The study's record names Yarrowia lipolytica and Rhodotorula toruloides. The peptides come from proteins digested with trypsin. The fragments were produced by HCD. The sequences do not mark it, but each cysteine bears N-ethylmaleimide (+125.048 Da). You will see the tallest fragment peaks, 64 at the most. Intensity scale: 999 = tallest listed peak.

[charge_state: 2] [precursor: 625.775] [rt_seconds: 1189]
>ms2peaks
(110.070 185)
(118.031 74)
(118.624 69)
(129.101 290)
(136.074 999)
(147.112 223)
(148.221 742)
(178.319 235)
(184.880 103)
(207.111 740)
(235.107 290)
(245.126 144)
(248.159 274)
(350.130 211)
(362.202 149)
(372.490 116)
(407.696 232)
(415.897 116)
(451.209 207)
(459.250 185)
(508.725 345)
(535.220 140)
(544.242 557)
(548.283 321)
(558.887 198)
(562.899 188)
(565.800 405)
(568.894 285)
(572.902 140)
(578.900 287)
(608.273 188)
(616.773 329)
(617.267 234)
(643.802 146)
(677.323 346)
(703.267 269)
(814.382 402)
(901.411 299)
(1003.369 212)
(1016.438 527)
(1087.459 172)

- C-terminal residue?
  K, lysine.

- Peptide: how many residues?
  10 residues.

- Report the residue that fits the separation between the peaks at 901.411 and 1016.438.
  The observed gap, 115.027, agrees with the residue mass of aspartate (D), 115.027.

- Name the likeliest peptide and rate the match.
  YADSHEWNTK
Confidence: almost certain

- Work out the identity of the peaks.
  147.11 -> y1+, 248.16 -> y2+, 362.20 -> y3+, 548.28 -> y4+, 677.32 -> y5+, 814.38 -> y6+, 407.70 -> y6++, 901.41 -> y7+, 451.21 -> y7++, 1016.44 -> y8+, 508.73 -> y8++, 544.24 -> y9++, 235.11 -> b2+, 350.13 -> b3+, 703.27 -> b6+, 129.10 -> y1-H2O+, 207.11 -> a2+, 616.77 -> prec-H2O++, 617.27 -> prec-NH3++, 110.07 -> Imm-H, 136.07 -> Imm-Y

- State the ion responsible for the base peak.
  That peak, m/z 136.074, is Imm-Y: the immonium ion of tyrosine.

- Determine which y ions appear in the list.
  y1, y2, y3, y4, y5, y6, y7, y8 and y9.

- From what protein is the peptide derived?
  Adenosine kinase (RHTO0S_23e01926g, A0A061BQ33, Rhodotorula toruloides), residues 226 to 235; it is shared, with other genes numbering 1.